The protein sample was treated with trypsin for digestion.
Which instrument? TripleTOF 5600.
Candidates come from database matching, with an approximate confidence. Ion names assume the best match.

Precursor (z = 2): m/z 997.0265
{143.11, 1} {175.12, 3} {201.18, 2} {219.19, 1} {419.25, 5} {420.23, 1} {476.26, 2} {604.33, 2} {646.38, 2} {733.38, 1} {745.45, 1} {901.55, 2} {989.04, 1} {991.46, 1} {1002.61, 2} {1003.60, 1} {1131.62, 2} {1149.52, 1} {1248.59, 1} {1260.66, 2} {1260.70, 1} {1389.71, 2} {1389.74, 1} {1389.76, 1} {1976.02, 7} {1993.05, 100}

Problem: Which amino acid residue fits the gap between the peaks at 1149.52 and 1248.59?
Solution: The gap comes to 99.07. The residue that fits is valine (V), residue mass 99.07.

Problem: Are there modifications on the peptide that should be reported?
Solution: Yes - an iTRAQ 8-plex tag on the N-terminus.

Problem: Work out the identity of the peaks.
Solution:
y1+: 175.12
b1+: 419.25
b3+: 604.33
y6+: 646.38
b4+: 733.38
y7+: 745.45
y9+: 901.55
b6+: 991.46
y11+: 1131.62
b8+: 1149.52
b9+: 1248.59
y12+: 1260.70
y13+: 1389.71
p+: 1993.05

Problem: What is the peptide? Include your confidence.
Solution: [iTRAQ8plex]-NGQEEETGVVSTGLIR
Confidence: 99%

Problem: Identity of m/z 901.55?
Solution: m/z 901.55 is identified as y9+, representing the last 9 residues (GVVSTGLIR), charge 1+.